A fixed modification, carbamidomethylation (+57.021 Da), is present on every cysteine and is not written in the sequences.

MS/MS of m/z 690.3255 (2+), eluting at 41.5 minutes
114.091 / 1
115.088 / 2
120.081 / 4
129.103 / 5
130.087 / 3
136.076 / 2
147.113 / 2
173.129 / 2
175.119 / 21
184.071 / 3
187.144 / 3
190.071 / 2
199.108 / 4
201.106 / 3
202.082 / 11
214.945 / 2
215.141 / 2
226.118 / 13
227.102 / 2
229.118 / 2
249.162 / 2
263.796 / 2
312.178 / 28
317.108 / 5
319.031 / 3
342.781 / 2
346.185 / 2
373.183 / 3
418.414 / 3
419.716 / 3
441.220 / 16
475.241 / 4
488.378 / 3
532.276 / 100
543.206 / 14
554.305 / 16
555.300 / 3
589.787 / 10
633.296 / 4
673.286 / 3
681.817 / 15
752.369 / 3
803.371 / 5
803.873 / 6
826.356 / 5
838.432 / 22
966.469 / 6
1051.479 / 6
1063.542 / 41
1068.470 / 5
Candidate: NSDPQFHLEHR 0.99
Calculated monoisotopic mass: 1378.6378 Da
Share of listed intensity explained: 77%
Organism: Homo sapiens
Observed mass: 1378.636 Da
Order not shown by the fragments: P4-Q5
Peak labels: 120.081 (immonium F); 175.119 (y1); 184.071 (b2-H2O); 202.082 (b2); 226.118 (PQ internal); 312.178 (y2); 317.108 (b3); 346.185 (y5++); 419.716 (y6++); 441.220 (y3); 475.241 (y7-NH3++); 532.276 (y8++); 554.305 (y4); 589.787 (y9++); 633.296 (y10++); 681.817 (prec-NH3++); 752.369 (PQFHLE internal); 826.356 (b7); 838.432 (y6); 1063.542 (y8); 1068.470 (b9)

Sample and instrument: Organism(s): Homo sapiens. Fragmentation used: HCD.